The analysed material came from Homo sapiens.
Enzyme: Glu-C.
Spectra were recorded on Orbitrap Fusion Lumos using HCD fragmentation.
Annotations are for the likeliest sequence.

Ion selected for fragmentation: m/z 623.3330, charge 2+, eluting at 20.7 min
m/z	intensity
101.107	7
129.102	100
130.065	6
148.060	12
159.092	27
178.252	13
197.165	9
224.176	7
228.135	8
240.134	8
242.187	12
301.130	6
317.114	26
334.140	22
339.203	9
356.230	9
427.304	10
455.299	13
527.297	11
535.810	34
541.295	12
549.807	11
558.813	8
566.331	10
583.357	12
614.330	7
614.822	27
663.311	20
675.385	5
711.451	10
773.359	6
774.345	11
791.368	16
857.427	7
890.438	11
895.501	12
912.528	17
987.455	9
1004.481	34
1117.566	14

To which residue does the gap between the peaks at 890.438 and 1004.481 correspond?
Subtraction gives 114.043, which matches the residue mass of asparagine (N) (114.043).

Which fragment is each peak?
101.107 a1, 148.060 y1, 159.092 W immonium, 224.176 b2-H2O, 228.135 int LN, 242.187 b2, 301.130 int NW, 334.140 y2, 339.203 b3-NH3, 356.230 b3, 427.304 a4, 455.299 b4, 541.295 b9-NH3²⁺, 549.807 b9²⁺, 566.331 b5-NH3, 583.357 b5, 614.330 parent-H2O²⁺, 614.822 parent-NH3²⁺, 663.311 y5, 711.451 b6, 773.359 y6-H2O, 774.345 y6-NH3, 791.368 y6, 890.438 y7, 895.501 b8-NH3, 912.528 b8, 987.455 y8-NH3, 1004.481 y8, 1117.566 y9

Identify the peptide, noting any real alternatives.
KLNVQKSNWE, firm

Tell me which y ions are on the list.
y1, y2, y5, y6, y7, y8 and y9.

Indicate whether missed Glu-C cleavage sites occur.
Count: 0.

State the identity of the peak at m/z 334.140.
mz=334.140; ion=y2; description=the last 2 residues (WE), charge 1+